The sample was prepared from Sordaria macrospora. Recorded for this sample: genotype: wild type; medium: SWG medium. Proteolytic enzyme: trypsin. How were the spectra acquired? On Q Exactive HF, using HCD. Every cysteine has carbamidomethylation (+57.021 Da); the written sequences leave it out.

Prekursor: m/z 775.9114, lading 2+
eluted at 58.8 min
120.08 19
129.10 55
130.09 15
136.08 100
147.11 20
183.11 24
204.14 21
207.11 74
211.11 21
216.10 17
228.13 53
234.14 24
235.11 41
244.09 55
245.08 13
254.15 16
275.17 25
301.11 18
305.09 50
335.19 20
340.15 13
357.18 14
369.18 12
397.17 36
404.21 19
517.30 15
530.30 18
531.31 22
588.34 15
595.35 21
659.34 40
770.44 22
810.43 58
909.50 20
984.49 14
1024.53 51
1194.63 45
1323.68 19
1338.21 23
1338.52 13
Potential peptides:
1) INEGLDVSQFLTSK	very high
Modified residues: none
Formula: C68H111N17O24
Precursor error: +6.1 ppm
Backbone bonds with an ion: 9 of 13
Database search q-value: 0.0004
Protein match: Serine/threonine-protein phosphatase 2A activator (SMACR_03446, A0A8S8ZVF7)
Precursor neutral mass: 1549.808 Da
Order taken from the database: I1-N2, G4-L5, S8-Q9, F10-L11
Fragment assignments: 120.08 -> immonium F | 129.10 -> y1-H2O | 130.09 -> y1-NH3 | 147.11 -> y1 | 211.11 -> b2-NH3 | 228.13 -> b2 | 234.14 -> y2 | 301.11 -> NEG internal | 335.19 -> y3 | 340.15 -> b3-NH3 | 357.18 -> b3 | 397.17 -> b4-NH3 | 595.35 -> y5 | 810.43 -> y7 | 909.50 -> y8 | 1024.53 -> y9 | 1194.63 -> y11 | 1323.68 -> y12